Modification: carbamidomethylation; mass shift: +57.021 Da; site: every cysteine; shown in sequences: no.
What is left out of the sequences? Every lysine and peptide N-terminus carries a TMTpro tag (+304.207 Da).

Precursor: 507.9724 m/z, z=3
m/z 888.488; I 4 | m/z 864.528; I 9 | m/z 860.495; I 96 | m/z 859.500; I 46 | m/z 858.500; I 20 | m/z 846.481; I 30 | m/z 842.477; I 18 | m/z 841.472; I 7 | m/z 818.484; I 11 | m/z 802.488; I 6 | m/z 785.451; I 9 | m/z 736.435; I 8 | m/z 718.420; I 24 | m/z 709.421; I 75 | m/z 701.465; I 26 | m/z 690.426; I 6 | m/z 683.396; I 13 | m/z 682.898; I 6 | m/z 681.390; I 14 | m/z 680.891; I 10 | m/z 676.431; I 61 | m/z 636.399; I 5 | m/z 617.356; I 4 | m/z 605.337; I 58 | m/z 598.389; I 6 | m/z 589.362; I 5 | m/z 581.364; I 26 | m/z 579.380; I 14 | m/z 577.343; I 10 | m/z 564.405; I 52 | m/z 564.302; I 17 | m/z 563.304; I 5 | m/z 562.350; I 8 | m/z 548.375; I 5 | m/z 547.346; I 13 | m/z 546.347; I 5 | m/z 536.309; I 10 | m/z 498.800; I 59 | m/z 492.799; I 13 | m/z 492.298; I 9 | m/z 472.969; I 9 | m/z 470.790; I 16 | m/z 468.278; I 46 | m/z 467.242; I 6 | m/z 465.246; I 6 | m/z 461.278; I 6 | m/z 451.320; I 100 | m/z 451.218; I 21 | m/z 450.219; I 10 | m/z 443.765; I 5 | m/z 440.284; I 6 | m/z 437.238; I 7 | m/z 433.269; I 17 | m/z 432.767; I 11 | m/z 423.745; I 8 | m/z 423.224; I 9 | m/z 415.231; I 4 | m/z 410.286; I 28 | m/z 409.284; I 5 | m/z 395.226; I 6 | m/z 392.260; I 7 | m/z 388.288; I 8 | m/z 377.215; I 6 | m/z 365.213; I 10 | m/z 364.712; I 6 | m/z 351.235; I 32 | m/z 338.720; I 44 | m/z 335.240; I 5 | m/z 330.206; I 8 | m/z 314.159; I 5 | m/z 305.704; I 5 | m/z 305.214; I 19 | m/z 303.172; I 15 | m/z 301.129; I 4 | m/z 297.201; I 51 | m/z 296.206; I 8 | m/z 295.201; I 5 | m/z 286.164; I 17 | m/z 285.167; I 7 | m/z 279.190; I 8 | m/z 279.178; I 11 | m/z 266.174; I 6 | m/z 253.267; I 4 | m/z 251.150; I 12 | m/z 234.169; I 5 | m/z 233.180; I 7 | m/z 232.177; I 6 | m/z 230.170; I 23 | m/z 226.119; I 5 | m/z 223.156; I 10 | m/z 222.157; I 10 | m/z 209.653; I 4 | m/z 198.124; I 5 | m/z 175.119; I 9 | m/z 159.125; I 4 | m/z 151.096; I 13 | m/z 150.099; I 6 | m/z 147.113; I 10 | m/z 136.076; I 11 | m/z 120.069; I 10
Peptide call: YLQHPQK, 0.95
Formula: C58[13C]14H114N14[15N]4O17
Error: -0.4 ppm
Matched intensity: 30%
Bonds covered: 6 of 6
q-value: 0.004
Protein match: Adhesion G-protein coupled receptor G1 (Adgrg1, Q8K209)
Position in protein: 189-195
Protein's organism: Mus musculus
Order taken from the database: none
Assigned peaks:
y1+ +K 451.320
y2+ +Q 579.380
y3+ +P 676.431
y3++ 338.720
b1+ +Y 468.278
b2+ +L 581.364
b3+ +Q 709.421
b4+ +H 846.481
b4++ 423.745
y2-NH3+ 562.350
y3-NH3++ 330.206
b4-NH3++ 415.231
a1+ 440.284
a4+ 818.484
Y immonium 136.076
cleaved tag 305.214

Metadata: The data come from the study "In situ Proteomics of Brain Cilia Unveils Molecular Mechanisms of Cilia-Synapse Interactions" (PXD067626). Taxon: Mus musculus. Streptavidin bead enrichment of biotinylated proteins, on-bead trypsin digestion, TMTpro labelling, pooling, high-pH reversed-phase fractionation (6 or 12 fractions); nanoLC on Accucore C18 with FAIMS on Orbitrap Exploris 480 or Ascend, HCD MS2. Recorded for this sample: extract: streptavidin-enriched biotinylated proteins; fraction: fraction 8. Proteolytic enzyme: trypsin. Peptide fragmentation: HCD.